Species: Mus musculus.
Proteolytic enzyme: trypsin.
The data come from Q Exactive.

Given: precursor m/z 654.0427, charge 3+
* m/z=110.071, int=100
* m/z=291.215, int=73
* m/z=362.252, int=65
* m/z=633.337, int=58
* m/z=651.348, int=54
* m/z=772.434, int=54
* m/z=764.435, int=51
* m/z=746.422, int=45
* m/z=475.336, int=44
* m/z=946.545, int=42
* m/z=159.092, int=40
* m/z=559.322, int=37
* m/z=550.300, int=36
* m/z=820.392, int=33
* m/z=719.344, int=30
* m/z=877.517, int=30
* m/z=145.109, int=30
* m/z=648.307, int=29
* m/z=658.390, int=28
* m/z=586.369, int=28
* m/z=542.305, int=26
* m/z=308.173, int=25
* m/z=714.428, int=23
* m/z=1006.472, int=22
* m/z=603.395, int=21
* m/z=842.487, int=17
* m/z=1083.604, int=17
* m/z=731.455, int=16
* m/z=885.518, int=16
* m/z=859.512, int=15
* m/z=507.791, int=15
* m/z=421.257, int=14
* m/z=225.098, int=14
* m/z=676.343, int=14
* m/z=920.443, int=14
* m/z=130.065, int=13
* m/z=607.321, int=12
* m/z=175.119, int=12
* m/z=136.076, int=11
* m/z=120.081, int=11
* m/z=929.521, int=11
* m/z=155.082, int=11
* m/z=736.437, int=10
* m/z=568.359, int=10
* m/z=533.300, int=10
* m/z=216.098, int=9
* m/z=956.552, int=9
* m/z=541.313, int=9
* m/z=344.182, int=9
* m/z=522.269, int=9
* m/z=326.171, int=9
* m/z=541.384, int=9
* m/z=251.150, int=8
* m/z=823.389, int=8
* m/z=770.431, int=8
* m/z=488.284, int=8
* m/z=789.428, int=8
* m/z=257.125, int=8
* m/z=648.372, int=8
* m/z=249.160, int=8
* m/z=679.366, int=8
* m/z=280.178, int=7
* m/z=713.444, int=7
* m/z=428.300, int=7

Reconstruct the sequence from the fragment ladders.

The neutral mass of the precursor (m/z 654.0427, 3+) is 1959.106 Da.

We read the y series from the C-terminus, starting from water plus a proton (19.018):
y1 291.215: +272.197 = K(+144.10)
y2 362.252: +71.037 = A
y3 475.336: +113.084 = L/I
y4 603.395: +128.059 = Q
y5 731.455: +128.060 = Q
y6 859.512: +128.057 = Q
y7 946.545: +87.033 = S
y8 1083.604: +137.059 = H
Whole peptide (MH+) minus the last y ion: 876.51 = a stretch that the mass alone does not identify

The b-ion series, read from the N-terminus, with a start of 1.007 (one proton):
b1 308.173: +307.166 = Y with the terminal +144.10
b2 421.257: +113.084 = L/I
b3 550.300: +129.043 = E
b4 651.348: +101.048 = T
b5 764.435: +113.087 = L/I
b6 877.517: +113.082 = L/I

The spectrum is assigned to [iTRAQ4plex]-YLETLLHSQQQLAK[iTRAQ4plex], calculated mass 1959.103 Da. The mass differences alone cannot distinguish L from I.

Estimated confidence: near certain, 99%
What each peak is:
110.071,H immonium
136.076,Y immonium
145.109,whole tag
216.098,int(SQ)
225.098,int(HS)
251.150,int(LH)
257.125,int(QQ)
280.178,a1
291.215,y1
308.173,b1
326.171,int(LET-H2O)
344.182,int(LET)
362.252,y2
421.257,b2
475.336,y3
507.791,b7++
533.300,y8-H2O++
542.305,y8++
550.300,b3
586.369,y4-NH3
603.395,y4
633.337,b4-H2O
648.372,precursor-NH3+++
651.348,b4
679.366,b10++
714.428,y5-NH3
731.455,y5
736.437,a5
746.422,b5-H2O
764.435,b5
770.431,y12++
842.487,y6-NH3
859.512,y6
877.517,b6
929.521,y7-NH3
946.545,y7
1083.604,y8